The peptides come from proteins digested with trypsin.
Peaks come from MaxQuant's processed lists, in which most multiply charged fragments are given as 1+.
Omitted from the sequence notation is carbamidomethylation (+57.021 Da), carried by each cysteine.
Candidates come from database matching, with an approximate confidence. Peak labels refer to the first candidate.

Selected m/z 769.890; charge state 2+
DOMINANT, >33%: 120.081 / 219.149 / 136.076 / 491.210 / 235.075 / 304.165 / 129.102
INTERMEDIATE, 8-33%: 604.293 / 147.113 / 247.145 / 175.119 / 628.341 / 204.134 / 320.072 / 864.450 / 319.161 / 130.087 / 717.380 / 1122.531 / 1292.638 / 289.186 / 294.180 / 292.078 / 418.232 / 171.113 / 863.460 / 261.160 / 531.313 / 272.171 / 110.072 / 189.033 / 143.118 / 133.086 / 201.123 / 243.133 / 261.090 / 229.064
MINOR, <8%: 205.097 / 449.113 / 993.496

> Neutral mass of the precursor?
1537.765 Da, i.e. (m/z − 1.00728) × 2.

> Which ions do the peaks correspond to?
147.11 = y1, 204.13 = y2, 319.16 = y3, 491.21 = y5, 604.29 = y6, 717.38 = y7, 864.45 = y8, 993.50 = y9, 1122.53 = y10, 1292.64 = y12, 247.15 = b2, 304.17 = b3, 129.10 = y1-H2O, 130.09 = y1-NH3, 219.15 = a2, 143.12 = GL-CO internal, 171.11 = GL internal, 205.10 = FG internal, 243.13 = LE internal, 261.16 = FL internal, 120.08 = immonium F

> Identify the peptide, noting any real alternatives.
VFGLEEFLIGDDGK
Confidence: 0.99

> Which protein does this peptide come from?
Uncharacterized protein LOC118277831 isoform X1 (LOC118277831, A0A9R0ES48, Spodoptera frugiperda), residues 206 to 219 (other genes whose proteins hold it: 2).

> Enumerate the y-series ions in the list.
y1, y2, y3, y5, y6, y7, y8, y9, y10 and y12.

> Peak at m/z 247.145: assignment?
The signal at m/z 247.145 is annotated b2: the first 2 residues (VF), charge 1+.

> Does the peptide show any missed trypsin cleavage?
Missed sites: 0.